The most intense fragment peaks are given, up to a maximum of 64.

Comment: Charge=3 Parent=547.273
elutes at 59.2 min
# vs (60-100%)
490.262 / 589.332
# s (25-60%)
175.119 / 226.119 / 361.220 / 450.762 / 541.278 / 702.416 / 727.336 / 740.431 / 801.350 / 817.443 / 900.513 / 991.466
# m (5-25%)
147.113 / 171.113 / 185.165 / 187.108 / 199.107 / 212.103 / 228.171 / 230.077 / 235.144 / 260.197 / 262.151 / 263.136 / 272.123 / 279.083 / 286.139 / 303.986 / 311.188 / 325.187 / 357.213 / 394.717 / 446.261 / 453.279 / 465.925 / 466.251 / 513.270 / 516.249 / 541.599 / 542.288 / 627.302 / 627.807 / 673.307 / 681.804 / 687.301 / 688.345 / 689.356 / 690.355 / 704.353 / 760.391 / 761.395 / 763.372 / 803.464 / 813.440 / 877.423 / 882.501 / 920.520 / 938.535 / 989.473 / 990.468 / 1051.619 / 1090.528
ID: EDLHTLFSNHGEIK
Probability correct: 0.60
Competing matches: anything else, 0.40
Fragment ions: 147.11 [y1]; 260.20 [y2]; 446.26 [y4]; 689.36 [y12-H2O 2+]; 681.80 [b12-H2O 2+]; 541.28 [p-H2O 3+]; 541.60 [p-NH3 3+]
Further peaks fit a co-eluting peptide: KVPQVSTPTLVEVSR (3+), giving 175.12 [y1]; 228.17 [b2]; 262.15 [y2]; 361.22 [y3]; 453.28 [b4]; 490.26 [y4]; 589.33 [y5]; 702.42 [y6]; 740.43 [b7]; 803.46 [y7]; 900.51 [y8]; 938.54 [b9]; 1051.62 [b10]

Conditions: The sample originates from Bos taurus. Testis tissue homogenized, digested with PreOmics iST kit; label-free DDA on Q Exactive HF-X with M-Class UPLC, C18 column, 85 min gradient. Experimental condition: material: testes parenchyma. The digestion used trypsin. The fragments were produced by HCD.